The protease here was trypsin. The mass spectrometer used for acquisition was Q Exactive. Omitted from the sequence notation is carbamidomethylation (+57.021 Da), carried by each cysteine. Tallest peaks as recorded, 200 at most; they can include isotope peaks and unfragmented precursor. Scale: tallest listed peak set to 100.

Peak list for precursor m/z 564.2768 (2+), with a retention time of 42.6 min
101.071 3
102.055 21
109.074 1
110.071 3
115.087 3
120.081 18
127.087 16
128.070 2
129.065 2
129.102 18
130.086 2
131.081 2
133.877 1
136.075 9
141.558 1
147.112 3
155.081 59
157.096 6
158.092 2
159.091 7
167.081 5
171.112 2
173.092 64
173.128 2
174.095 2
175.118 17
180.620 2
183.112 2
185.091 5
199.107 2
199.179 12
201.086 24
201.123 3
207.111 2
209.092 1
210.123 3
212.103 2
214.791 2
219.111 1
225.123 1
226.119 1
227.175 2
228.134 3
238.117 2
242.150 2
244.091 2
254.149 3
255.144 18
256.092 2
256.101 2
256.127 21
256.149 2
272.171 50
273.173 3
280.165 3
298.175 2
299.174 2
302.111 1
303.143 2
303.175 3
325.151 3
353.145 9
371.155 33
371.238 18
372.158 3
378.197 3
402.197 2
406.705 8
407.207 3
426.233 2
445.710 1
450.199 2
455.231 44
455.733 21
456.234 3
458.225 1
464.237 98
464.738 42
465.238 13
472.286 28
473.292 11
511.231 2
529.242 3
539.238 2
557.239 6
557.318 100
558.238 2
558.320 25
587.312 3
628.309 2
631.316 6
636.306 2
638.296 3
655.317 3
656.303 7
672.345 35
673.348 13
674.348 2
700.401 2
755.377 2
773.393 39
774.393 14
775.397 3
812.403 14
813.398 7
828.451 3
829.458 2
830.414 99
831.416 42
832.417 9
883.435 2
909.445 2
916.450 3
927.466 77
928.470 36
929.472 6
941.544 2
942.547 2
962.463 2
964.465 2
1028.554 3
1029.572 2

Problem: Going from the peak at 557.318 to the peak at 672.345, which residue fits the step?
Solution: A gap of 115.027 fits aspartate (D), residue mass 115.027.

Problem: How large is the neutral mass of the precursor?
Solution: 1126.539 Da. Working: subtract the proton mass 1.00728 from the m/z, then multiply by 2.

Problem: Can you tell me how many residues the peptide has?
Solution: 10 residues long.

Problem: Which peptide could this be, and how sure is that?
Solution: AEPGTDWVPR
Confidence: 99%

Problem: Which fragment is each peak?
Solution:
  102.055 imm(E)
  127.087 int PG-CO
  155.081 int PG
  158.092 y1-NH3
  159.091 imm(W)
  173.092 a2
  174.095 a2 isotope
  175.118 y1
  201.086 b2
  238.117 int PGT-H2O
  255.144 y2-NH3
  256.127 int PGT
  272.171 y2
  273.173 y2 isotope
  302.111 int DW
  371.155 int PGTD
  371.238 y3
  372.158 int PGTD isotope
  378.197 y6-H2O++
  406.705 y7-H2O++
  407.207 y7-H2O++ isotope
  455.231 y8-H2O++
  455.733 y8-H2O++ isotope
  456.234 y8-H2O++ 2nd isotope
  464.237 y8++
  464.738 y8++ isotope
  465.238 y8++ 2nd isotope
  557.318 y4
  558.320 y4 isotope
  655.317 y5-NH3
  656.303 int PGTDWV
  672.345 y5
  673.348 y5 isotope
  674.348 y5 2nd isotope
  755.377 y6-H2O
  773.393 y6
  774.393 y6 isotope
  775.397 y6 2nd isotope
  812.403 y7-H2O
  830.414 y7
  831.416 y7 isotope
  832.417 y7 2nd isotope
  927.466 y8
  928.470 y8 isotope
  929.472 y8 2nd isotope

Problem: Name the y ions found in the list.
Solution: y1, y2, y3, y4, y5, y6, y7 and y8.

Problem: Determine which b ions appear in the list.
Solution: b2.

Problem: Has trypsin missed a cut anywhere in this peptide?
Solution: Count: 0.

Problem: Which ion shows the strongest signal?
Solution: At m/z 557.318: y4, corresponding to the last 4 residues (WVPR), charge 1+.